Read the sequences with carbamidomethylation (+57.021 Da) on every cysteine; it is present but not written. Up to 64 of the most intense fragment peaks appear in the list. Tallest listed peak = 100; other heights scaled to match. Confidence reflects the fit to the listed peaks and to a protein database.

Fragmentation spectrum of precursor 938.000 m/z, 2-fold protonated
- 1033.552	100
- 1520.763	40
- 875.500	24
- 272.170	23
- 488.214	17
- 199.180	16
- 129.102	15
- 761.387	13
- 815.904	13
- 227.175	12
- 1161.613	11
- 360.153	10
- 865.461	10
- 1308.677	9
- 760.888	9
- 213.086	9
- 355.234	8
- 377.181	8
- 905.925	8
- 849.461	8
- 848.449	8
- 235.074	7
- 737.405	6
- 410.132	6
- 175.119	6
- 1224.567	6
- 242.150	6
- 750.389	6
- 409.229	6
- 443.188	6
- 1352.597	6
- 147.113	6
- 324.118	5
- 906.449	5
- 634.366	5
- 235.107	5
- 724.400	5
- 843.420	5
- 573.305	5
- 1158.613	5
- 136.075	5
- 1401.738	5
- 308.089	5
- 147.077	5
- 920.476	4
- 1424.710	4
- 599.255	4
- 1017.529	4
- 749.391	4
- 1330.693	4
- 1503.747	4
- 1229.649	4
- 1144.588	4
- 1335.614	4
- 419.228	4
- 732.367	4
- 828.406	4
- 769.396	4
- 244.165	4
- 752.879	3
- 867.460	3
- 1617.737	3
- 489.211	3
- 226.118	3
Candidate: LLQPDFQPAGASQLHPR (confidence 0.99)
Chemical formula: C84H131N25O24
Matched intensity: 59%
Bonds covered: 10 of 16
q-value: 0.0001
Protein match: Dynactin subunit 4 (dctn4, Q561T8)
Taxon: Danio rerio
Neutral mass: 1873.985 Da
Stretches of unproven order: P4-D5, P8-A9, G10-A11, S12-L14
Peak labels: 175.119 is y1; 272.170 is y2; 409.229 is y3; 737.405 is y6; 865.461 is y8; 1033.552 is y10; 1161.613 is y11; 1308.677 is y12; 1520.763 is y14; 760.888 is y14++; 227.175 is b2; 355.234 is b3; 1144.588 is y11-NH3; 1503.747 is y14-NH3; 815.904 is y15-H2O++; 199.180 is a2; 213.086 is internal PD; 226.118 is internal QP; 242.150 is internal LQ; 360.153 is internal PDF; 488.214 is internal QPDF; 761.387 is y14++ 13C

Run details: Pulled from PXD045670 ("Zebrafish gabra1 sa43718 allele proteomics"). The analysed material came from Danio rerio. Sample conditions: material: whole brain homogenate. The enzyme used for digestion was trypsin. MS instrument: Q Exactive.